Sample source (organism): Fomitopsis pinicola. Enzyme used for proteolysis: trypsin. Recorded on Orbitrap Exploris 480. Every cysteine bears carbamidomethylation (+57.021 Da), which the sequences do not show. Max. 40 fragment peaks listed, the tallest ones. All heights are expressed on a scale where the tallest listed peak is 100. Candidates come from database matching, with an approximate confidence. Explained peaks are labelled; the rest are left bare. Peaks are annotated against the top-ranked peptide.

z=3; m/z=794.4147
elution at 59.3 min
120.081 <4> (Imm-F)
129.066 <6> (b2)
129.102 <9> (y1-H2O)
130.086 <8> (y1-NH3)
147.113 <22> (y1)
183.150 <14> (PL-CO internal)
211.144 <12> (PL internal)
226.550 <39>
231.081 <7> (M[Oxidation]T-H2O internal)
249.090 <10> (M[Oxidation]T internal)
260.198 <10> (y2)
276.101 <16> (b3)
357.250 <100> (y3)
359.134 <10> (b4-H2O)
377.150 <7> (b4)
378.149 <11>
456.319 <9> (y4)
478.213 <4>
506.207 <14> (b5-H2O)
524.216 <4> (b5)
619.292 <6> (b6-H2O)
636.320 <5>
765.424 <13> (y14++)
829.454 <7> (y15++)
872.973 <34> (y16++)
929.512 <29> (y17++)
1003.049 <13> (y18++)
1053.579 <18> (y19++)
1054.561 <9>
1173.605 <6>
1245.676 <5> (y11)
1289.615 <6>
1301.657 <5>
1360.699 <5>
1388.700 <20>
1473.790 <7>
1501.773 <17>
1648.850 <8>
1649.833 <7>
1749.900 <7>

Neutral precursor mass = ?
It comes to 2380.222 Da, via (m/z − 1.00728) × 3.

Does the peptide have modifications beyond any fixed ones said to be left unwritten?
Yes, namely oxidation on M3.

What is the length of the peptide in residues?
The peptide is 22 residues long.

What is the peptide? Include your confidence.
GAM[Oxidation]TFISQGARPNYQSSLVPLK
Posterior probability: 99%
Alternative assignments: none

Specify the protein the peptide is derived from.
Catalase (DAEQUDRAFT_697473, A0A165M4S2, Daedalea quercina), residues 377 to 398; number of other genes with the same peptide: 1.

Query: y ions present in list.
y1, y2, y3, y4, y11, y14, y15, y16, y17, y18 and y19.

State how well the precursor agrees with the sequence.
m/z calculated: 794.4142. Resulting error: +0.6 ppm.